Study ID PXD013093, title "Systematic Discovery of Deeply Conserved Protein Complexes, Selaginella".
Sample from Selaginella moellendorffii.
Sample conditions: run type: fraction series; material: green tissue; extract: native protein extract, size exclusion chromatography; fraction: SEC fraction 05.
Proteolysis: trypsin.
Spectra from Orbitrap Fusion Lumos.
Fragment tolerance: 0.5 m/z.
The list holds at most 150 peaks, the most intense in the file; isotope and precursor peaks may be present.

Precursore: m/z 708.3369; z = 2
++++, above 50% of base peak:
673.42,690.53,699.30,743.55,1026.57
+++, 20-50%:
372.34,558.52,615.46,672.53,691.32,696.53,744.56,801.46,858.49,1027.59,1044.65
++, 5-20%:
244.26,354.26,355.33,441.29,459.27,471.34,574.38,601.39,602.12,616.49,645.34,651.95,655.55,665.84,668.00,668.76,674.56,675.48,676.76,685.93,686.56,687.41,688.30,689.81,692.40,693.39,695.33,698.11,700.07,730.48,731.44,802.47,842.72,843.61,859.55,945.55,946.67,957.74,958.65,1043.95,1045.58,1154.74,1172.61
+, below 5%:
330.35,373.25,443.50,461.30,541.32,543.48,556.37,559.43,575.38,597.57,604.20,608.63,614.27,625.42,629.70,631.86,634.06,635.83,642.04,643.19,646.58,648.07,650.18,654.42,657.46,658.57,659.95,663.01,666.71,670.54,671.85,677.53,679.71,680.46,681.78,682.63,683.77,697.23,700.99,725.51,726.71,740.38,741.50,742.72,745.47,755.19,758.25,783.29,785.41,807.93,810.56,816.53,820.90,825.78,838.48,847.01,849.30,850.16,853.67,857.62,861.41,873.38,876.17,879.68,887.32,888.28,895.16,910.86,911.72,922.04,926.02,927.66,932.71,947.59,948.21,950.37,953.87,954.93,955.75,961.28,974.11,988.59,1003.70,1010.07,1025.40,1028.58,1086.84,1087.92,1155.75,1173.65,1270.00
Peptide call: [+42.0106]-ADTEDVGAGSVQPK, probability 0.99
Modifications: acetylation on the N-terminus
Calculated monoisotopic mass: 1414.6576 Da
Precursor mass error: +1.2 ppm
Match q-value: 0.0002
Protein: 40S ribosomal protein S15 (SELMODRAFT_172403, D8RLJ5)
Location: 2-15
Species: Selaginella moellendorffii
Neutral mass: 1414.659 Da
Order taken from the database: D2-T3, P13-K14
Labelled peaks:
244.26	y2 +PK
372.34	y3 +Q
471.34	y4 +V
558.52	y5 +S
615.46	y6 +G
686.56	y7 +A
743.55	y8 +G
842.72	y9 +V
957.74	y10 +D
651.95	y13++ +DTE
330.35	b3 +[+42.0106]-ADT
459.27	b4 +E
574.38	b5 +D
673.42	b6 +V
730.48	b7 +G
801.46	b8 +A
858.49	b9 +G
945.55	b10 +S
1044.65	b11 +V
1172.61	b12 +Q
725.51	y8-H2O
441.29	b4-H2O
556.37	b5-H2O
655.55	b6-H2O
1026.57	b11-H2O
1154.74	b12-H2O
699.30	prec-H2O++
373.25	y3 iso1
559.43	y5 iso1
575.38	b5 iso1
616.49	y6 iso1
674.56	b6 iso1
726.71	y8-H2O iso1
731.44	b7 iso1
744.56	y8 iso1
802.47	b8 iso1
843.61	y9 iso1
859.55	b9 iso1
946.67	b10 iso1
958.65	y10 iso1
1027.59	b11-H2O iso1
1045.58	b11 iso1
1155.75	b12-H2O iso1
1173.65	b12 iso1